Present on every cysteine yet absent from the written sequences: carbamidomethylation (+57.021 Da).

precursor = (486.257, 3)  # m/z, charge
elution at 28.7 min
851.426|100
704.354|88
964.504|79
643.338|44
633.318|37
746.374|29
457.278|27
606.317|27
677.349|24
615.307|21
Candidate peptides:
* NIQHLFAESELR, 90%
Mods: none; Chemical formula: C64H101N19O20; Intensity explained: 74%
Peaks accounted for: 633.318 (y5) | 704.354 (y6 +A) | 851.426 (y7 +F) | 964.504 (y8 +L) | 615.307 (y10++ +QH) | 606.317 (y10-H2O++)

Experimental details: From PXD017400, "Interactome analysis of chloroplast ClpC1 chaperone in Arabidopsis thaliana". The analysed material came from Arabidopsis thaliana. Conditions of this sample: material: rosette leaf, StrepTactin affinity eluate. Digestion: trypsin. Spectra were acquired on Q Exactive.